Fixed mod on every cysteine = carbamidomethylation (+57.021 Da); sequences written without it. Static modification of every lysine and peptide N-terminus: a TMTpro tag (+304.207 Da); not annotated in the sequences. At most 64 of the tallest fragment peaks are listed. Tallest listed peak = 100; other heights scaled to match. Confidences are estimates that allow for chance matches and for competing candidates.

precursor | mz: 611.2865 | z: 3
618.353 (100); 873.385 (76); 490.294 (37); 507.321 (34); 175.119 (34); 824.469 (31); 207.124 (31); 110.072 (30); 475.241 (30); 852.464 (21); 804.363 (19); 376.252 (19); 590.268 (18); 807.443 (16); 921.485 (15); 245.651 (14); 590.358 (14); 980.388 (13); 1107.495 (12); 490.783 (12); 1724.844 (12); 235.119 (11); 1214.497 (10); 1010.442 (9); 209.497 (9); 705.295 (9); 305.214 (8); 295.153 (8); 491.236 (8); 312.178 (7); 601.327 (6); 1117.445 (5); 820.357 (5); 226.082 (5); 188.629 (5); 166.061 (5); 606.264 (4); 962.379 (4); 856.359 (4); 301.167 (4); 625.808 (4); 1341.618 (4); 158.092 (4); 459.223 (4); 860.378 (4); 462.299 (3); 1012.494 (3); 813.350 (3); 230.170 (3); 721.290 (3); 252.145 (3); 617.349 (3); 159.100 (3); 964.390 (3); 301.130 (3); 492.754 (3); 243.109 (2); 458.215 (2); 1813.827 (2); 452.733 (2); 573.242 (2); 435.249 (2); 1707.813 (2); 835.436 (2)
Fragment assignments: none
Possible sequences: no reliable match
Observed mass: 1830.838 Da

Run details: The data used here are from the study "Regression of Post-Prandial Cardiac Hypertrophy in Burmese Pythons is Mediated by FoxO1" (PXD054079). Sample organism: Python bivittatus. Recorded for this sample: material: heart ventricle tissue; mixed: pooled feeding timepoints (TMT multiplex). The proteins had been digested by trypsin. Spectrometer: Q Exactive HF-X. Charge deconvolution was applied to those fragments whose charge was readable.